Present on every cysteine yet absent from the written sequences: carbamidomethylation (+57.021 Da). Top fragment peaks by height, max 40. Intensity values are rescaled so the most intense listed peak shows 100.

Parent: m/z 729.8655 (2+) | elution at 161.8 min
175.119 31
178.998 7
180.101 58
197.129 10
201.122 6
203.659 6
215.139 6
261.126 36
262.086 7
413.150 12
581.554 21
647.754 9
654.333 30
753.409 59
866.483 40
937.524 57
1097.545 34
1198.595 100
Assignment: LM[+15.9949]TCAIVNAFFR - firm, 99%
Formula: C65H103N17O17S2; Precursor mass error: +0.4 ppm; Backbone bonds with an ion: 7 of 11; Precursor neutral mass: 1457.716 Da; Stretches of unproven order: L1-M2, N8-F11
Marked peaks:
175.12  y1
197.13  b2-CH4SO
261.13  b2
262.09  internal TC
654.33  y5
753.41  y6
866.48  y7
937.52  y8
1097.55  y9
1198.60  y10

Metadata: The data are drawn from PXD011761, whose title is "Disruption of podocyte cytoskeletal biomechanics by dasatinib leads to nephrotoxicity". In terms of species, the sample is from Mus musculus. Sample details: strain: conditionally immortalized mouse podocyte line; material: differentiated podocytes (cultured cells); treatment: dasatinib; dose: 2 µM; time: 1 h treatment; extract: phosphotyrosine immunoprecipitation, in-gel trypsin digest. The digestion used trypsin. MS instrument: Q Exactive.